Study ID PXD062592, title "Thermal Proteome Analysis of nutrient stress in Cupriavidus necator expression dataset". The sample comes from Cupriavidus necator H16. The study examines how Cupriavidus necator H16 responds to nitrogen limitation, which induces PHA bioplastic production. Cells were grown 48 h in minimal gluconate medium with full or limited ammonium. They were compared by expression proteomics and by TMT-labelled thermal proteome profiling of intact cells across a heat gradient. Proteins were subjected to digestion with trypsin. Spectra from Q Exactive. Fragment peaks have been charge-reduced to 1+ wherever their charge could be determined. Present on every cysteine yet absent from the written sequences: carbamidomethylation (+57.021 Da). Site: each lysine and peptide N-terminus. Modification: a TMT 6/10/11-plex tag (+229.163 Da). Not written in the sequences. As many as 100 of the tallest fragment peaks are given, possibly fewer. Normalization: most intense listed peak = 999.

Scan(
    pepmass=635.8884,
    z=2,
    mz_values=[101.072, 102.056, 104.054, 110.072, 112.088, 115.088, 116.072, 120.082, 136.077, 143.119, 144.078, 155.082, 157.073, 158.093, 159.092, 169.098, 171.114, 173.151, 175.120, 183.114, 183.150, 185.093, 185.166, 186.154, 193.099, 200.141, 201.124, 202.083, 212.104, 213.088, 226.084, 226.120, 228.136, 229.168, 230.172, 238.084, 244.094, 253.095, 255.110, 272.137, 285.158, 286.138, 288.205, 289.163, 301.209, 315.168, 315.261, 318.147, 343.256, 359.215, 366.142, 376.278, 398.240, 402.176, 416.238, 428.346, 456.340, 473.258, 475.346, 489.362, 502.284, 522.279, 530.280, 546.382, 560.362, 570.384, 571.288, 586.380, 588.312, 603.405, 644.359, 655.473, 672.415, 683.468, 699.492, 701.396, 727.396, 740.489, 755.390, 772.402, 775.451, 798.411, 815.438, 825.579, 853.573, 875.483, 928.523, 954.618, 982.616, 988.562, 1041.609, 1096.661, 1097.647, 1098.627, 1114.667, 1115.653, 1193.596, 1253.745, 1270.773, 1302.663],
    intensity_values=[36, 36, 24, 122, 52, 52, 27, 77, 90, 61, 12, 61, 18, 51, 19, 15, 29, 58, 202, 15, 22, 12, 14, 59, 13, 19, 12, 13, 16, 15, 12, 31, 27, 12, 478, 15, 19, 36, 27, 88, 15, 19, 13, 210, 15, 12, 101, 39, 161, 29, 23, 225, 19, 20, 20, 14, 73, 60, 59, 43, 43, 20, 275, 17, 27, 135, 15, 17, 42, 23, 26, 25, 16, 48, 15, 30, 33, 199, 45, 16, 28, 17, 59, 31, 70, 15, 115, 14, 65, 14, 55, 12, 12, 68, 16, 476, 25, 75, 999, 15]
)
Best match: LLNLGLENR, probability 99%
Mods: only the fixed ones | Calculated mass: 1269.7608 Da | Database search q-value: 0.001 | Protein: ABC transporter ATP-binding protein (H16_A1397, Q0KBT8) | Measured neutral mass: 1269.762 Da | Order not fixed by the main ion series: none
Assigned peaks: 102.06 [imm E], 112.09 [imm R-17], 158.09 [y1-17], 175.12 [y1], 230.17 [intact tag], 272.14 [y2-17], 285.16 [internal NLG], 289.16 [y2], 315.26 [a1], 343.26 [b1], 398.24 [internal LNLG], 428.35 [a2], 456.34 [b2], 570.38 [b3], 571.29 [y5-17], 588.31 [y5], 655.47 [a4], 683.47 [b4], 701.40 [y6], 740.49 [b5], 798.41 [y7-17], 815.44 [y7], 825.58 [a6], 853.57 [b6], 928.52 [y8], 954.62 [a7], 982.62 [b7], 1096.66 [b8], 1270.77 [p]